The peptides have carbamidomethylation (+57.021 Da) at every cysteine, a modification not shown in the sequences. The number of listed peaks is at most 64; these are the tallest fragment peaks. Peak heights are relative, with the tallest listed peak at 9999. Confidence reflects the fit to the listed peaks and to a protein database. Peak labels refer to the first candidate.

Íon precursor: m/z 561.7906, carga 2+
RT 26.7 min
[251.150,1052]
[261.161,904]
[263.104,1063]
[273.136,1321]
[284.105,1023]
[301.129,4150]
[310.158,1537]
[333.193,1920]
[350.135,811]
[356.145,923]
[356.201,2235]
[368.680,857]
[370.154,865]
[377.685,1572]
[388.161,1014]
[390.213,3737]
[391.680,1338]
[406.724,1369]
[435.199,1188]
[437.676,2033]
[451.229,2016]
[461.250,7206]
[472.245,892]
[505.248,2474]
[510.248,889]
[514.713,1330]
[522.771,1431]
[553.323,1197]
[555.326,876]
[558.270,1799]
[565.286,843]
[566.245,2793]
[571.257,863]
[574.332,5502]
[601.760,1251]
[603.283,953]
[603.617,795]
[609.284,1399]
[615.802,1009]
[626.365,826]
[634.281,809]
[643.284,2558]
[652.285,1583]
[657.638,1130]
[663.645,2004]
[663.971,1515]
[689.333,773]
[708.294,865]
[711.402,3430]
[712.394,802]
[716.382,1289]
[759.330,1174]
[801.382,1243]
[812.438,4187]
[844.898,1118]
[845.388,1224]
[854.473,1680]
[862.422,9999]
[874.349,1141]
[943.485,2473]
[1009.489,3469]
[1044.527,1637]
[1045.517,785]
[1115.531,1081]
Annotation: b2 (261.161) | y3 (451.229) | y6(2+) (505.248) | y5-NH3 (845.388) | y5 (862.422) | y6 (1009.489)
Best hit: LFGK[+226.0776]FER
How sure: 90%
Calculated monoisotopic mass: 1121.5692 Da
Observed mass: 1121.567 Da

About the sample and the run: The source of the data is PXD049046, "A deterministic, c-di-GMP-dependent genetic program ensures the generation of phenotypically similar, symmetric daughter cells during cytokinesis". Taxonomy: Myxococcus xanthus. For digestion, trypsin was used. The mass spectrometer used was Orbitrap Exploris 480, with HCD as the fragmentation method.